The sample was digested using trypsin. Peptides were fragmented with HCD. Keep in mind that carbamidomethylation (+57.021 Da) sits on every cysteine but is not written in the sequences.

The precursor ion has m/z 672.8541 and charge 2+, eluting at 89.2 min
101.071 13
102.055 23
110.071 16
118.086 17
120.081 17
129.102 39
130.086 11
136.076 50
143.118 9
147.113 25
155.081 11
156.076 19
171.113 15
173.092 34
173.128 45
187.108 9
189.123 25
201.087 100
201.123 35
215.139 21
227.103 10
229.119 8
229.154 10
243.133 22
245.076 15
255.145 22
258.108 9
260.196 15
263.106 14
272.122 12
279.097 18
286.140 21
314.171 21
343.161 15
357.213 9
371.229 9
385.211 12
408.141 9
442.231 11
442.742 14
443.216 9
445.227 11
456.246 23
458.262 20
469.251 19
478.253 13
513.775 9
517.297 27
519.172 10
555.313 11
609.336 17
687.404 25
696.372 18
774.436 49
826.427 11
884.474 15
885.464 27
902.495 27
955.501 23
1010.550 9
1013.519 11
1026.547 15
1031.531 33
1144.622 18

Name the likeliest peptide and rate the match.
AELEQSGLGAELK
Est. probability: 99%

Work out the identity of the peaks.
201.087 (b(2)), 774.436 (y(8)), 129.102 (y(1)-H2O), 173.092 (a(2)), 1031.531 (y(10)), 885.464 (y(9)-NH3), 902.495 (y(9)), 517.297 (y(5)), 147.113 (y(1)), 687.404 (y(7)), 102.055 (immonium E), 314.171 (b(3)), 1144.622 (y(11)), 884.474 (y(9)-H2O), 260.196 (y(2)), 442.742 (y(9)-H2O^2), 101.071 (immonium Q), 130.086 (y(1)-NH3), 1013.519 (y(10)-H2O), 258.108 (internal-GAE), 443.216 (b(4)), 371.229 (y(3)-H2O)

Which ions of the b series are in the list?
b2, b3 and b4.